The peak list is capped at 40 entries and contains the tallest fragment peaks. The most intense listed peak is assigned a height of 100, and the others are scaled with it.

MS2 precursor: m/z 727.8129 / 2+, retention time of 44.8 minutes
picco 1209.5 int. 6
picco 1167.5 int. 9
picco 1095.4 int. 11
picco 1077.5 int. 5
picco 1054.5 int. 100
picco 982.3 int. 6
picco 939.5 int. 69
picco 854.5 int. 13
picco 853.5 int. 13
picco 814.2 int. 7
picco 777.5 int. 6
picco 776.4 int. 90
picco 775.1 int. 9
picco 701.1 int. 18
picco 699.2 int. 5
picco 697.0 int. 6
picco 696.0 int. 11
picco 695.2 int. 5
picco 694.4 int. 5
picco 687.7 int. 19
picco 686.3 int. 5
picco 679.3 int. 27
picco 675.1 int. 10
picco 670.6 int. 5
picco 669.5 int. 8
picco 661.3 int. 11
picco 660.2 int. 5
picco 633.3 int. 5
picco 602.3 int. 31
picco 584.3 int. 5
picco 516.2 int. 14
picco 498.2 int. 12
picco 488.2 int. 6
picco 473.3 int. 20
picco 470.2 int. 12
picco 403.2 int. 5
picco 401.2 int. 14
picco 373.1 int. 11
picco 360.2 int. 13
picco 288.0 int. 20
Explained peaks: y3 +NAR at 360.2; y4 +L at 473.3; y5 +E at 602.3; y8 +T(fo)YC(cam) at 1054.5; y9 +I at 1167.5; b3 +DGD at 288.0; b4 +I at 401.2; b8 at 982.3; b9 +L at 1095.4; b10 +N at 1209.5; y11-18(2+) at 661.3; b9-18 at 1077.5; a4 at 373.1
Putative peptide: DGDIT(fo)YC(cam)ELNAR - fairly high
Chemical formula: C59H91N17O24S | Error: -2.1 ppm | Bonds covered: 6 of 11 | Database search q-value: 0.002 | Measured neutral mass: 1453.611 Da

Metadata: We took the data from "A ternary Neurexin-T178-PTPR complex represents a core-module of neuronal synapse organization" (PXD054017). Organisms in this study: Mus musculus and Rattus norvegicus. Sample details: material: brain membrane fraction; treatment: affinity purification with anti-NRX1A; method: Orbitrap Elite, CID top10. Digestion protease: trypsin. Peptides were fragmented with CID. The fragment scans are low resolution (about ±0.5 m/z).